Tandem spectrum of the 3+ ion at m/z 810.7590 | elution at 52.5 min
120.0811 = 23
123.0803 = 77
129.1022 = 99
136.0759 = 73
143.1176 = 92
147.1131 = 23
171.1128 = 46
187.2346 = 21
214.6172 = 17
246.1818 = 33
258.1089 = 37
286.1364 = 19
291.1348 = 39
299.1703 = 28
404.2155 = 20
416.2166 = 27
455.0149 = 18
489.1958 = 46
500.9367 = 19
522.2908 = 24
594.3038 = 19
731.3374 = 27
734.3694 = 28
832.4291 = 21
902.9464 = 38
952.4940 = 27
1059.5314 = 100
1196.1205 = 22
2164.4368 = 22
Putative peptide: GLQEVVNEFGGIKPDIPDFEVK (0.90)
Molecular formula: C111H172N26O35
Precursor mass error: +3.0 ppm
Matched intensity: 59%
Bonds covered: 9 of 21
From protein: DNA-directed RNA polymerase subunit beta (PF1564, Q8U0M3)
Species: Pyrococcus furiosus
Precursor neutral mass: 2429.255 Da
Residues the ladder does not order: G1-L2, E4-V5, N7-K13, P14-I16, P17-D18, F19-E20
Peaks accounted for: 120.0811 = immonium F, 129.1022 = y1-H2O, 143.1176 = a2, 147.1131 = y1, 171.1128 = b2, 246.1818 = y2, 258.1089 = internal QE, 299.1703 = b3, 489.1958 = internal PDFE, 522.2908 = y4, 734.3694 = y6, 902.9464 = y16²⁺, 952.4940 = y17²⁺, 1059.5314 = y9

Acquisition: The sample was prepared from Pyrococcus furiosus. Experimental condition: material: His-tag affinity eluate from cell lysate; genotype: His-tagged rpoD (RNA polymerase subunit D); treatment: pulldown bait: His-tagged RNA polymerase; time: 12 hours growth; medium: half-strength SME with yeast extract, peptone, pyruvate; setting: 95 °C, anaerobic. Digestion enzyme: trypsin. Mass spectrometer used: Q Exactive HF.